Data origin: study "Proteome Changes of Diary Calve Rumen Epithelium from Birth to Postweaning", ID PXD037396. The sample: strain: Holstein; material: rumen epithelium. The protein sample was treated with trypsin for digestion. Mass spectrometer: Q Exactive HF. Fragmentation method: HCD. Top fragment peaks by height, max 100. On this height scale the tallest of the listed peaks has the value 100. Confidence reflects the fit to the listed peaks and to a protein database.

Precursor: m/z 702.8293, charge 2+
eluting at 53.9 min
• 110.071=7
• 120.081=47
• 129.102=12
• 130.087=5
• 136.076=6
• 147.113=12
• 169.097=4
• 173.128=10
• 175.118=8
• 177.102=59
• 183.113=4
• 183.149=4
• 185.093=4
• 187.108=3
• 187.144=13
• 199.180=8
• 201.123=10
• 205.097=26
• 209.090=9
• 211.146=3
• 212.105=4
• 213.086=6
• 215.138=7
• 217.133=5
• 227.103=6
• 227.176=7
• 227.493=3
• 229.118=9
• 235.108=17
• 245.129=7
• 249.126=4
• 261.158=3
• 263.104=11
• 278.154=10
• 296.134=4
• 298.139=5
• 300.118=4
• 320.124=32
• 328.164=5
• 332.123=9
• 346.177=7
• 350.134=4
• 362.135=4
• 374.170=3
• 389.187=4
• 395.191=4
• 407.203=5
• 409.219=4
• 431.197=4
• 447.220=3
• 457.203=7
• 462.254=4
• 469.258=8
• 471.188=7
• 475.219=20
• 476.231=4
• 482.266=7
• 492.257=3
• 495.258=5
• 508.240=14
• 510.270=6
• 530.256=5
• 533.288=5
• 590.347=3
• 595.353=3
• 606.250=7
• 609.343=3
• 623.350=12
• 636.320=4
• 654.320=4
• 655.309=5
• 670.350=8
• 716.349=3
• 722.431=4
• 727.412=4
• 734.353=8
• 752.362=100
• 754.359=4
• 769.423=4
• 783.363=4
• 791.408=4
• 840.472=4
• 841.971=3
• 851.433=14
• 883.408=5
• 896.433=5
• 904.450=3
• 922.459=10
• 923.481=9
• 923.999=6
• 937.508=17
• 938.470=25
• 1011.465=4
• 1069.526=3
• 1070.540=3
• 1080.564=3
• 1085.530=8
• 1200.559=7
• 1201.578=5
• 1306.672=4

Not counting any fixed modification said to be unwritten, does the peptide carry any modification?
No modifications to list.

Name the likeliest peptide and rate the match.
GFDFSVPFTEMK
Estimated probability: 0.99

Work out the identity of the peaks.
y1 = 147.113, y2 = 278.154, y4 = 508.240, y5 = 655.309, y6 = 752.362, y7 = 851.433, y8 = 938.470, y9 = 1085.530, y10 = 1200.559, b2 = 205.097, b3 = 320.124, y1-H2O = 129.102, y1-NH3 = 130.087, y3-H2O = 389.187, y6-H2O = 734.353, a2 = 177.102, SV-H2O internal = 169.097, SV internal = 187.108, PF-CO internal = 217.133, FS internal = 235.108, PF internal = 245.129, FT internal = 249.126, FD internal = 263.104, PFT-H2O internal = 328.164, DFS-H2O internal = 332.123, PFT internal = 346.177, DFS internal = 350.134, TEM internal = 362.135, PFTE internal = 475.219, Imm-F = 120.081